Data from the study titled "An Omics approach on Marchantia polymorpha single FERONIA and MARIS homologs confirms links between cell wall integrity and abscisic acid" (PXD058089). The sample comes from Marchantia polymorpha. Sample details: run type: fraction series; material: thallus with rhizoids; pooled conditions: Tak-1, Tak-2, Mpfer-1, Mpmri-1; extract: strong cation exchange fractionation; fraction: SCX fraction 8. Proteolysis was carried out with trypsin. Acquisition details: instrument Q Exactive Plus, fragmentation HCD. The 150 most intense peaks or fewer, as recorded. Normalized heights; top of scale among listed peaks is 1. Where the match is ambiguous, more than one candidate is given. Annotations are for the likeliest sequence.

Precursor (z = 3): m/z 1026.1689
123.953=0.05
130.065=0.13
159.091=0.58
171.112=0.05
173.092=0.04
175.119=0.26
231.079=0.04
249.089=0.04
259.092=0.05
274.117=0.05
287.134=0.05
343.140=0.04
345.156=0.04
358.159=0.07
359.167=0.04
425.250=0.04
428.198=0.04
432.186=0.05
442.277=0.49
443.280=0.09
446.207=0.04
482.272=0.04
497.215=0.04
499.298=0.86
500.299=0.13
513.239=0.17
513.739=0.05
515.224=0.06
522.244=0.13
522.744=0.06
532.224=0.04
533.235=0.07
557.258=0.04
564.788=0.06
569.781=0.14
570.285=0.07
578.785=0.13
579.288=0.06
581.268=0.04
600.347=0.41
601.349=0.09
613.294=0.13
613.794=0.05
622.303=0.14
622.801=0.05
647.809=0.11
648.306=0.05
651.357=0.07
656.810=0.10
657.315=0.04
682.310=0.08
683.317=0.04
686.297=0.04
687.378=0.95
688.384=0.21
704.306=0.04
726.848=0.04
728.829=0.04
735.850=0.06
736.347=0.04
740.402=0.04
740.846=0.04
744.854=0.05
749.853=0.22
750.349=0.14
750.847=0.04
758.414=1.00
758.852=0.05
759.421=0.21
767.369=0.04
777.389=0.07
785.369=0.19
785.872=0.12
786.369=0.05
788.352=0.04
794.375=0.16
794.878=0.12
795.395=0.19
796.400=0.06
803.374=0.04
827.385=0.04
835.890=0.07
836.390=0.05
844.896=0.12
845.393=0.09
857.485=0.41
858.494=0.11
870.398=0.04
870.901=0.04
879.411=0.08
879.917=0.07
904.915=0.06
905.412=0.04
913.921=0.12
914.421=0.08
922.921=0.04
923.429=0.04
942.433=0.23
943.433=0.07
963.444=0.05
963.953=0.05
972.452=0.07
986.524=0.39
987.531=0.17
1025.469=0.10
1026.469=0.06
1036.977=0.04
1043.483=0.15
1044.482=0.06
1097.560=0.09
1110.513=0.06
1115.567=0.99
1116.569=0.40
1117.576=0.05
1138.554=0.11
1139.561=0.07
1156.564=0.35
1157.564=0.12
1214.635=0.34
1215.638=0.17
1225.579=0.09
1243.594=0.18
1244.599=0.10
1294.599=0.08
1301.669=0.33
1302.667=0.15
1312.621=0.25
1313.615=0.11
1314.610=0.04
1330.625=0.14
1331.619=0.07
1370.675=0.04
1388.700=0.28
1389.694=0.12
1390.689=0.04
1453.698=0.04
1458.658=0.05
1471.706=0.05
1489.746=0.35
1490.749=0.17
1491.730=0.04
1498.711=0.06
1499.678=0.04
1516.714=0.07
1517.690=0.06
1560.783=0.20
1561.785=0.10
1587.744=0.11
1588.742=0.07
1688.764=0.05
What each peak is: 159.091 imm. W, 171.112 b2, 173.092 internal-AT, 175.119 y1, 231.079 internal-M(ox)T-18, 249.089 internal-M(ox)T, 259.092 internal-EE, 274.117 internal-SW, 345.156 internal-SWA, 358.159 internal-VEE, 425.250 y4-17, 432.186 internal-SSWA, 442.277 y4, 443.280 y4 iso1, 482.272 y5-17, 499.298 y5, 500.299 y5 iso1, 513.239 b10-18^2, 513.739 b10-18^2 iso1, 522.244 b10^2, 522.744 b10^2 iso1, 569.781 b11-18^2, 570.285 b11-18^2 iso1, 578.785 b11^2, 579.288 b11^2 iso1, 581.268 b6, 600.347 y6, 601.349 y6 iso1, 613.294 b12-18^2, 613.794 b12-18^2 iso1, 622.303 b12^2, 622.801 b12^2 iso1, 656.810 b13-18^2, 657.315 b13-18^2 iso1, 682.310 b7, 683.317 b7 iso1, 687.378 y7, 688.384 y7 iso1, 740.402 y8-18, 749.853 b14-18^2, 750.349 b14-18^2 iso1, 750.847 b14-18^2 iso2, 758.414 y8, 758.852 b14^2, 759.421 y8 iso1, 777.389 b8-18, 785.369 b15-18^2, 785.872 b15-18^2 iso1, 786.369 b15-18^2 iso2, 794.375 b15^2, 794.878 b15^2 iso1, 795.395 b8, 796.400 b8 iso1, 835.890 b16-18^2, 836.390 b16-18^2 iso1, 844.896 b16^2, 845.393 b16^2 iso1, 857.485 y9, 858.494 y9 iso1, 879.411 b17-18^2, 879.917 b17-18^2 iso1, 922.921 b18-18^2, 923.429 b18-18^2 iso1, 942.433 b9, 943.433 b9 iso1, 972.452 b19-18^2, 986.524 y10, 987.531 y10 iso1, 1036.977 b20-18^2, 1043.483 b10, 1044.482 b10 iso1, 1097.560 y11-18, 1110.513 b21^2, 1115.567 y11, 1116.569 y11 iso1, 1117.576 y11 iso2, 1138.554 b11-18, 1139.561 b11-18 iso1, 1156.564 b11, 1157.564 b11 iso1, 1214.635 y12, 1215.638 y12 iso1, 1225.579 b12-18, 1243.594 b12, 1244.599 b12 iso1, 1301.669 y13, 1302.667 y13 iso1, 1312.621 b13-18, 1313.615 b13-18 iso1, 1314.610 b13-18 iso2, 1330.625 b13, 1331.619 b13 iso1, 1388.700 y14, 1389.694 y14 iso1, 1390.689 y14 iso2, 1453.698 y28^2, 1489.746 y15, 1490.749 y15 iso1, 1516.714 b14, 1560.783 y16, 1561.785 y16 iso1, 1587.744 b15, 1588.742 b15 iso1
First choice: AVASHDTIM(ox)TLSSWATSSVEEVASTGPGIR [99%]
Formula: C130H210N36O48S
Precursor error: +1.0 ppm
Explained intensity: 87%
Bonds covered: 23 of 29
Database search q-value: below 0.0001
Observed mass: 3075.485 Da
Order taken from the database: A1-V2, A3-D6, P27-I29